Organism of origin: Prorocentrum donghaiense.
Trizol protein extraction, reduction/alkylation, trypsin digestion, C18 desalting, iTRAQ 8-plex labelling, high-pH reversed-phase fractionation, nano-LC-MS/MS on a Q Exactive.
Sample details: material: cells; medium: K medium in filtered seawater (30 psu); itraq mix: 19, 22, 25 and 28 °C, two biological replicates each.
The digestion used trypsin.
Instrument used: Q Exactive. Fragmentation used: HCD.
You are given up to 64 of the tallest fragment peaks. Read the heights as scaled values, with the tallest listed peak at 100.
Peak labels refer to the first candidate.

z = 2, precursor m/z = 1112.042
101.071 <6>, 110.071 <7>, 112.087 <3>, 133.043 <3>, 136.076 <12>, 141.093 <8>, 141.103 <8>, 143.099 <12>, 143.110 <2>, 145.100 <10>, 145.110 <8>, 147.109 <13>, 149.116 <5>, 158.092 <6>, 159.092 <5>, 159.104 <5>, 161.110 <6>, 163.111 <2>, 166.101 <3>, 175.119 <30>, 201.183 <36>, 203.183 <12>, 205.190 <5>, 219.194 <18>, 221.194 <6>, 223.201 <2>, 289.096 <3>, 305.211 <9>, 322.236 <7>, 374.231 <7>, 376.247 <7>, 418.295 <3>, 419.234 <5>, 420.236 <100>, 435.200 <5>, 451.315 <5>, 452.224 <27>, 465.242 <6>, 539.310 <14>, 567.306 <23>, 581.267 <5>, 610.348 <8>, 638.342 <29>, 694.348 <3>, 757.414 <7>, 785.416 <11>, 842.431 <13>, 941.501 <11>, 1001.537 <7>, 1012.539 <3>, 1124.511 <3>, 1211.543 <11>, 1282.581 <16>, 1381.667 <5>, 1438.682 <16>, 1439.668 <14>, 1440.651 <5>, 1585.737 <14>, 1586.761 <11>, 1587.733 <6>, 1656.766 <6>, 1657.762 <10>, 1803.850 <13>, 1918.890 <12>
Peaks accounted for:
101.071: immonium Q
112.087: immonium R-NH3
133.043: immonium C(cam)
136.076: immonium Y
158.092: y1-NH3
175.119: y1
289.096: int(C[Carbamidomethyl]Q)
305.211: intact tag
420.236: b1
435.200: y4-NH3
452.224: y4
539.310: a2
567.306: b2
581.267: y5
610.348: a3
638.342: b3
694.348: y6
757.414: a4
785.416: b4
842.431: b5
941.501: b6
1012.539: b7
1124.511: y10
1211.543: y11
1282.581: y12
1438.682: y14
1585.737: y15
1656.766: y16
1657.762: y16 13C
1803.850: y17
Putative peptide: [iTRAQ8plex]-DFAFGVASAAC[Carbamidomethyl]QIEGGYR, 99%
Modified residues: an iTRAQ 8-plex tag on the N-terminus and carbamidomethylation on C11; Theoretical neutral mass: 2222.0733 Da; Matched intensity: 61%; Bond coverage: 12 of 17; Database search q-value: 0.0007